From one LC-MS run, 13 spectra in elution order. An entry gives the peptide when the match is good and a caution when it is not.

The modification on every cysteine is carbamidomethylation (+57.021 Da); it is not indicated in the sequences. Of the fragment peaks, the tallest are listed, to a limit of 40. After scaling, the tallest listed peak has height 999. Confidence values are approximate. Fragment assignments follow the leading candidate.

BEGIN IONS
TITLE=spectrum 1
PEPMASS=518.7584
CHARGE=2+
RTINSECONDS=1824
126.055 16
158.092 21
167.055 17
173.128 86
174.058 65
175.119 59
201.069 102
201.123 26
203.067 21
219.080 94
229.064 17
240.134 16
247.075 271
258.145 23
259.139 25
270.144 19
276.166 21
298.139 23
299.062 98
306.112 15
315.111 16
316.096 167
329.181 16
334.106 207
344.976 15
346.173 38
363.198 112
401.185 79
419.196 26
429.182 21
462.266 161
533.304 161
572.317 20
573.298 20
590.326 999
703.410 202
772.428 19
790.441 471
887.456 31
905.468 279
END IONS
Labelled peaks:
590.326: y6
790.441: y8
905.468: y9
247.075: b2
334.106: b3
703.410: y7
316.096: b3-H2O
533.304: y5
462.266: y4
363.198: y3
219.080: a2
173.128: int(SL-CO)
175.119: y1
346.173: y3-NH3
887.456: y9-H2O
201.123: int(SL)
259.139: y2-NH3
258.145: int(SLG)
276.166: y2
158.092: y1-NH3
429.182: b4-H2O
203.067: int(DS)
573.298: y6-NH3
572.317: y6-H2O
772.428: y8-H2O
229.064: b2-H2O
240.134: int(SLG-H2O)
329.181: int(SLGA)
306.112: a3
Possible sequences: {"MDSLGAVSTR": 0.99}
Share of listed intensity explained: 88%

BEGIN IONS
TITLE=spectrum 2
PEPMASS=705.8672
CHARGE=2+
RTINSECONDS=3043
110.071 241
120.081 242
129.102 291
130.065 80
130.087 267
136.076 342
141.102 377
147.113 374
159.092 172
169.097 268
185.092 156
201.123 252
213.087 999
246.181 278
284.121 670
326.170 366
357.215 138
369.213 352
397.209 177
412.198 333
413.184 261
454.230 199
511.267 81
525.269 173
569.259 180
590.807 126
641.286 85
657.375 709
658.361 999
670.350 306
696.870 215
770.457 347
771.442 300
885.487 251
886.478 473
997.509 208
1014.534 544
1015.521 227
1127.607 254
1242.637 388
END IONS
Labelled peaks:
213.087: int(PD)
657.375: y5
284.121: b3
1014.534: y8
1242.637: y10
141.102: a2
147.113: y1
326.170: int(PDL)
369.213: a4
770.457: y6
412.198: int(PWQ)
670.350: y11^2
129.102: y1-H2O
246.181: y2
169.097: b2
130.087: y1-NH3
1127.607: y9
885.487: y7
696.870: precursor-H2O^2
997.509: y8-NH3
397.209: b4
159.092: W immonium
185.092: int(PD-CO)
357.215: y3-NH3
641.286: b6
511.267: int(PWQV)
Possible sequences: {"APDLQ[Deamidated]DLPWQVK": 0.60, "APDLQDLPWQ[Deamidated]VK": 0.40}
Too few site-determining ions to place the modification firmly.

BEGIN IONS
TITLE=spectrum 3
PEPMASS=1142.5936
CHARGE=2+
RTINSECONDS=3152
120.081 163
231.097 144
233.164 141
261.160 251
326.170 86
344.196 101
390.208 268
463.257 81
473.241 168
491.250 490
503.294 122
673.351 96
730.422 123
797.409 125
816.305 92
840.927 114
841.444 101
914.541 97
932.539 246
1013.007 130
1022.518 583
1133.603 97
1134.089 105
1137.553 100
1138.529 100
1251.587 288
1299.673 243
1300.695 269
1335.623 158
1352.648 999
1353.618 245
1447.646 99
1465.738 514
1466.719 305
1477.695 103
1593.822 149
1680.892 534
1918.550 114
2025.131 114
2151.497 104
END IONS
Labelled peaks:
1352.648: y11
1022.518: y8
1465.738: y12
491.250: b4
1251.587: y10
390.208: y3
261.160: b2
932.539: b8
473.241: b4-H2O
120.081: F immonium
1335.623: y11-NH3
1593.822: y13
231.097: int(TE)
233.164: a2
797.409: y13^2
730.422: y6
503.294: y4
840.927: y14^2
1134.089: precursor-NH3^2
344.196: b3-H2O
841.444: y7-H2O
1137.553: y9
914.541: b8-H2O
1133.603: precursor-H2O^2
673.351: b6-H2O
463.257: a4
Possible sequences: {"FLTEISKLTNDYELNITNR": 0.99}
Share of listed intensity explained: 70%

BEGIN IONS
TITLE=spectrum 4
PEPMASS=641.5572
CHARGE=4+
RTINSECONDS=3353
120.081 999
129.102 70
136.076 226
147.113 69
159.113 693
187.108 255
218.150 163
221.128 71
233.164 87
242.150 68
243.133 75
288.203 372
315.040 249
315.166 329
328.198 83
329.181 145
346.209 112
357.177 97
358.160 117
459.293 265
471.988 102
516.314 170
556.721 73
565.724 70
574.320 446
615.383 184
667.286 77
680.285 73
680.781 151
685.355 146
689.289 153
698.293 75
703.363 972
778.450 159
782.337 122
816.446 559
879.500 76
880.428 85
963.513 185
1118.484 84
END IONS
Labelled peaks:
120.081: F immonium
703.363: y6
159.113: a2
816.446: y7
574.320: y5
315.166: b3
459.293: y4
187.108: b2
963.513: y8
218.150: y2
685.355: y6-H2O
329.181: y3-NH3
358.160: int(LED)
346.209: y3
357.177: int(DLQ)
328.198: y3-H2O
667.286: b12-H2O^2
243.133: int(LE)
129.102: y1-H2O
147.113: y1
242.150: int(LQ)
Possible sequences: {"SVQMMTQSHSFSFTFLEDLQAK picked at isotope +1": 0.90}
Share of listed intensity explained: 70%

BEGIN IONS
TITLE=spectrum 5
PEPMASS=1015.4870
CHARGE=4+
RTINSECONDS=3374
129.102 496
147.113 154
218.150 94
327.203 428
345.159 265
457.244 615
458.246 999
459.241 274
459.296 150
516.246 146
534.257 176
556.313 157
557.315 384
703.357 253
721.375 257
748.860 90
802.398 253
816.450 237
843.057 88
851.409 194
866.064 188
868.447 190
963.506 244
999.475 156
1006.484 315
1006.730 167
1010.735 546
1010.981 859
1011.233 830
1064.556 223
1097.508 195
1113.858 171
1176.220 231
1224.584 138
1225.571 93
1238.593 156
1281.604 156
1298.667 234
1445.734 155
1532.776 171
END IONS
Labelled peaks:
1010.981: precursor-NH3^4
1011.233: precursor-NH3^4+i
1010.735: precursor-H2O^4
129.102: y1-H2O
557.315: y5-H2O+i
703.357: y6
963.506: y8
816.450: y7
1298.667: y11
1064.556: y9
534.257: b4
1532.776: y13
556.313: y5-H2O
1281.604: b10
1445.734: y12
147.113: y1
459.296: y4
516.246: b4-H2O
1224.584: y31^3
218.150: y2
748.860: b12^2
Possible sequences: {"EEKFWMNKSTSKSVQMMTQSHSFSFTFLEDLQAK picked at isotope +1": 0.85}
Share of listed intensity explained: 53%

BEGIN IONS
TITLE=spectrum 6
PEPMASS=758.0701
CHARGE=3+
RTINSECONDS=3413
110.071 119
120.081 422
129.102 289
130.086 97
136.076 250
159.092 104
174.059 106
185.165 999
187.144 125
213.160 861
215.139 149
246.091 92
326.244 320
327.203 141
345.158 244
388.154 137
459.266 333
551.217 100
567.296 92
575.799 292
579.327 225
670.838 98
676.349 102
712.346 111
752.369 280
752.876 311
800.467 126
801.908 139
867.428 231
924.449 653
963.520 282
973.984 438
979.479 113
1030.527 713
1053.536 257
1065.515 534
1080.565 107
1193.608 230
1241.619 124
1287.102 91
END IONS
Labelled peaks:
185.165: a2
213.160: b2
1030.527: y16^2
924.449: y14^2
1065.515: y8
973.984: y15^2
120.081: F immonium
326.244: b3
752.876: y11^2+i
129.102: y1-H2O
752.369: y11^2
136.076: Y immonium
345.158: int(VNM)
867.428: y13^2
1193.608: y9
579.327: y4
327.203: int(LVN)
801.908: y12^2
159.092: W immonium
676.349: y5-H2O
670.838: y10^2
130.086: y1-NH3
246.091: int(NM)
Possible sequences: {"LVLVNMVYFKGQWDREFK": 0.99}
Share of listed intensity explained: 74%

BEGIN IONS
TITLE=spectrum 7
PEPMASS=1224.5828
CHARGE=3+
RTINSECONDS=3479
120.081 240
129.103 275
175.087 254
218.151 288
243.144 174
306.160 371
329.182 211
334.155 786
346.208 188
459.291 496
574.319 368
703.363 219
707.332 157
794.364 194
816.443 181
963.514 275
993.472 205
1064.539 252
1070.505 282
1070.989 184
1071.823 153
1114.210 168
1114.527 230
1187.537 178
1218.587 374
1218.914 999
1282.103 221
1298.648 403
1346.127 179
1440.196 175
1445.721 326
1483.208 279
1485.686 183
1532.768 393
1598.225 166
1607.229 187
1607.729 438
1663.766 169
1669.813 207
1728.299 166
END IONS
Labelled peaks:
1218.914: precursor-NH3^3
334.155: b2
459.291: y4
1607.729: b27^2+i
1298.648: y11
1532.768: y13
1218.587: precursor-H2O^3
306.160: a2
574.319: y5
1445.721: y12
218.151: y2
1070.505: b18^2
1483.208: y26^2
129.103: y1-H2O
963.514: y8
120.081: F immonium
703.363: y6
329.182: y3-NH3
1669.813: y14
993.472: y17^2
794.364: b6
346.208: y3
1607.229: b27^2
816.443: y7
1346.127: b23-H2O^2
1187.537: b20^2
243.144: int(NK)
1663.766: b28^2
1598.225: b27-H2O^2
707.332: b5
Possible sequences: {"FWMNKSTSKSVQMMTQSHSFSFTFLEDLQAK": 0.99}
Share of listed intensity explained: 82%

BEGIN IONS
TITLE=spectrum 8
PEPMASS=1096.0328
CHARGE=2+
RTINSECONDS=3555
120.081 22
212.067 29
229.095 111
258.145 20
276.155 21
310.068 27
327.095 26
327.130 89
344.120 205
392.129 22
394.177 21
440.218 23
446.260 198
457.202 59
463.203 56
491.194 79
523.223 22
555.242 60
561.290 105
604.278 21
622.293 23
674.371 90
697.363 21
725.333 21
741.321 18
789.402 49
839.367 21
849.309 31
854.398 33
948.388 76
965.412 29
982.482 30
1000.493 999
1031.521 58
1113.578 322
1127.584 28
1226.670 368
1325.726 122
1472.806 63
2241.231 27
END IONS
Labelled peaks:
1000.493: y9
1226.670: y11
1113.578: y10
446.260: y4
1325.726: y12
561.290: y5
674.371: y6
327.130: int(PND)
948.388: b8-NH3
1472.806: y13
555.242: int(PNDID)
789.402: y7
849.309: b7-NH3
982.482: y9-H2O
965.412: b8
120.081: F immonium
276.155: y2
258.145: y2-H2O
Possible sequences: {"[Carbamyl]-NN[Deamidated]DLSMFVLLPNDIDGLEK": 0.80, "[Carbamyl]-N[Deamidated]NDLSMFVLLPNDIDGLEK": 0.20}
Too few site-determining ions to place the modification firmly.

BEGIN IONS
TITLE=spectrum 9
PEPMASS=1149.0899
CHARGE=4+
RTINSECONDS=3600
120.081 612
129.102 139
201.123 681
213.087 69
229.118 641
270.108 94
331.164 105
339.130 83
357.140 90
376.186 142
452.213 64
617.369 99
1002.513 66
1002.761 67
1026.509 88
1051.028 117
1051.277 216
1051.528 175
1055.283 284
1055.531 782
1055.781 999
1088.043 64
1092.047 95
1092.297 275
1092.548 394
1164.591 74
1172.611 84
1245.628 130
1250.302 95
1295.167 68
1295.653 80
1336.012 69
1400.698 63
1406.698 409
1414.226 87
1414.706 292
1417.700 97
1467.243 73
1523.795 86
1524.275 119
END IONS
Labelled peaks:
201.123: a2
229.118: b2
120.081: F immonium
1406.698: y36^3
376.186: b3
129.102: y1-H2O
1245.628: y19^2
1417.700: y22^2
1250.302: y31^3
270.108: int(PDG)
357.140: int(PDGS)
1026.509: y16^2
1523.795: y24^2
1467.243: y23^2
1336.012: y34^3
1295.167: y20^2
Possible sequences: {"DLFPDGSISSSTKLVLVNMVYFKGQWDREFKKENTKEEK": 0.90}
Share of listed intensity explained: 43%

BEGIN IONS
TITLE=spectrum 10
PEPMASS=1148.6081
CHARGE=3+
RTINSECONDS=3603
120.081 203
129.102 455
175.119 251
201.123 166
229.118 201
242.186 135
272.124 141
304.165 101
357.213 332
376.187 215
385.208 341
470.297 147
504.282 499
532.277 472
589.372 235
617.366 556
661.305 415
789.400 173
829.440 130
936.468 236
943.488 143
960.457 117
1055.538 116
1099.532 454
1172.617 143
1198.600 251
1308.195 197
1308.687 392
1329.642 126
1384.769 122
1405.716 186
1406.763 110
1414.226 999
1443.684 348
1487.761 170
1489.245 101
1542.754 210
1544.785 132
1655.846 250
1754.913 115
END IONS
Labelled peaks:
1414.226: y25^2
617.366: b5
504.282: int(KDLF)
1099.532: y8
661.305: y5
1308.687: y23^2+i
1443.684: y11
357.213: b3
175.119: y1
1198.600: y9
1655.846: y13
936.468: y7
589.372: a5
376.187: int(DLF)
1542.754: y12
120.081: F immonium
229.118: int(DL)
1308.195: y23^2
1405.716: y25-NH3^2
789.400: y6
1487.761: y26^2
201.123: int(SI)
470.297: b4
242.186: b2
829.440: b7
1329.642: y10
1754.913: y14
Possible sequences: {"IKDLFPDGSISSSTKLVLVNMVYFKGQWDR": 0.99}
Share of listed intensity explained: 75%

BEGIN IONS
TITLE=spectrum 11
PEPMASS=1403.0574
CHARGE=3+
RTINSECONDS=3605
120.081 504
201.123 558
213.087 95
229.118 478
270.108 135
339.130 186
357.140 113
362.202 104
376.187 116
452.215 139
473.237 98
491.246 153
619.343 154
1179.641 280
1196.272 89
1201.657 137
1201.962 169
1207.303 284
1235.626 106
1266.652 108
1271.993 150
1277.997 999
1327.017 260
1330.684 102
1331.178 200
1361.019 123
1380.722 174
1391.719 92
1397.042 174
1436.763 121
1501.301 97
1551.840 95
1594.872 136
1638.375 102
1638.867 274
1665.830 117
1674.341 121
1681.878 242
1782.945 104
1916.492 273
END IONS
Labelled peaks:
1277.997: y33^3
201.123: a2
120.081: F immonium
229.118: b2
1179.641: y9
1638.867: y27^2+i
1916.492: y33^2
1327.017: y34^3
1681.878: y28^2
1331.178: y21^2+i
1397.042: precursor-H2O^3
619.343: y5
491.246: y4
1594.872: y26^2
270.108: int(PDG)
1436.763: y23^2
1665.830: y13
376.187: b3
357.140: int(PDGS)
362.202: y3
1330.684: y21^2
1638.375: y27^2
473.237: b4
213.087: int(PD)
Possible sequences: {"DLFPDGSISSSTKLVLVNMVYFKGQWDREFKKENTK": 0.90}
Share of listed intensity explained: 73%

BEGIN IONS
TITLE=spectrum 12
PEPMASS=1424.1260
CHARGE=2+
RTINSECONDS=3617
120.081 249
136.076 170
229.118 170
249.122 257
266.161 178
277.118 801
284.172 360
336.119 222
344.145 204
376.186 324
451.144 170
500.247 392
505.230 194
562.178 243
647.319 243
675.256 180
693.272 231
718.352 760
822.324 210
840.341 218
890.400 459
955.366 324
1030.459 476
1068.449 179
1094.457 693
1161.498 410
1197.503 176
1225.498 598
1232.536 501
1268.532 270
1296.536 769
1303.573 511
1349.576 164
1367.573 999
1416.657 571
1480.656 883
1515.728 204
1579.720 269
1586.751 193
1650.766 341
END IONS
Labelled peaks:
277.118: b2
1296.536: y12
718.352: y6
1094.457: y10
1225.498: y11
1416.657: y14-CH4SO
1303.573: y13-CH4SO
1232.536: y12-CH4SO
1030.459: y10-CH4SO
890.400: y8
1161.498: y11-CH4SO
500.247: y4
284.172: y2
1650.766: y16
376.186: b3
955.366: b8
1268.532: b11
1579.720: y15
249.122: a2
120.081: F immonium
647.319: y5
336.119: int(DGY)
840.341: b7
822.324: b7-H2O
344.145: int(VED)
1515.728: y15-CH4SO
505.230: b4
1068.449: b9
266.161: y2-H2O
1197.503: b10
229.118: int(EV)
451.144: int(DGYD)
136.076: Y immonium
Possible sequences: {"FEVEDGYDLEAVLAAMGM[Oxidation]GDAFSEHK": 0.98}
Share of listed intensity explained: 80%

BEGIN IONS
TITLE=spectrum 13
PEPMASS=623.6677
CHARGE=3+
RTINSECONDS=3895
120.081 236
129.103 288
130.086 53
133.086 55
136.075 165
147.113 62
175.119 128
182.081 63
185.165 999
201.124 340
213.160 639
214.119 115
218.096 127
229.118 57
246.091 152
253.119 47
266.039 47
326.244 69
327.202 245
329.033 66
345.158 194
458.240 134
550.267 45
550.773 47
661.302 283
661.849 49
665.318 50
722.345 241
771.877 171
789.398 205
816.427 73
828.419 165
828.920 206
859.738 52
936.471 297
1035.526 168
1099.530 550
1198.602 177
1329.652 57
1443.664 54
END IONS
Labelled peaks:
185.165: a2
213.160: b2
1099.530: y8
936.471: y7
661.302: y5
327.202: int(LVN)
722.345: y11^2
120.081: F immonium
828.920: y13^2+i
789.398: y6
345.158: int(VNM)
1198.602: y9
771.877: y12^2
136.075: Y immonium
828.419: y13^2
246.091: int(NM)
458.240: int(LVNM)
175.119: y1
218.096: int(NM-CO)
214.119: int(VN)
326.244: b3
1329.652: y10
1443.664: y11
665.318: y10^2
550.773: y8^2+i
550.267: y8^2
Possible sequences: {"LVLVNMVYFKGQWDR picked at isotope +1": 0.90}
Share of listed intensity explained: 80%

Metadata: Source organism: Homo sapiens. The protease here was trypsin. Fragmentation used: HCD.